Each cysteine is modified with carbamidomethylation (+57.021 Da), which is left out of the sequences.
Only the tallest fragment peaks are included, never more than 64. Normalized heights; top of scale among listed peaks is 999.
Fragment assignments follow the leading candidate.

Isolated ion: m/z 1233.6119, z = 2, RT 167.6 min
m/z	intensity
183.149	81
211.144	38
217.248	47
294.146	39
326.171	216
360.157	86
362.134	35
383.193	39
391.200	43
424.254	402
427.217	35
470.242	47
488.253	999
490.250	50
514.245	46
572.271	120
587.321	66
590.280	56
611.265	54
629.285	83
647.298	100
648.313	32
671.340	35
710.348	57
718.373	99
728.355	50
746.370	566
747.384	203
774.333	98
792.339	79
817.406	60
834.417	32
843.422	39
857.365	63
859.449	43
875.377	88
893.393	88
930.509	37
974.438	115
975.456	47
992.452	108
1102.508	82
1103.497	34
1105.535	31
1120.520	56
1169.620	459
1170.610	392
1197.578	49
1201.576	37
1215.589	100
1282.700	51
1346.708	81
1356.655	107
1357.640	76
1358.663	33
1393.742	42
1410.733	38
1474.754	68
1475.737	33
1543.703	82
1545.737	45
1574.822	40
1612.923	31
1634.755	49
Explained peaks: y2 +M[Oxidation]K (294.15), y3 +P (391.20), y4 +P (488.25), y5 +V (587.32), y12 (1346.71), y13 +Q (1474.75), b5 (514.25), b6 +D (629.29), b7 +Y (792.34), b8 +T (893.39), b9 +V (992.45), b10 +Q (1120.52), y4-CH4SO (424.25), y4-H2O (470.24), y7-NH3 (834.42), y11-CH4SO (1169.62), y12-CH4SO (1282.70), b6-H2O (611.27), b7-H2O (774.33), b8-H2O (875.38), b9-H2O (974.44), b10-H2O (1102.51), b10-NH3 (1103.50), b11-H2O (1215.59), internal-PID (326.17), internal-PPST (383.19), internal-DTPI (427.22), internal-PIDYT (590.28), internal-PPSTTY (647.30)
Hits:
  SDTPIDYTVQIPPSTTYVPPM[Oxidation]K (0.90)
Modified residues: oxidation on M21
Formula: C111H172N24O37S
Theoretical neutral mass: 2465.2036 Da
Precursor error: +2.3 ppm
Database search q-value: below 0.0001
Observed mass: 2465.209 Da

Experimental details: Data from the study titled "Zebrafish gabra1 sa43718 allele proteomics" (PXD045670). Sample: Danio rerio. Conditions of this sample: material: whole brain homogenate. enzyme=trypsin. The instrument in this experiment was Q Exactive.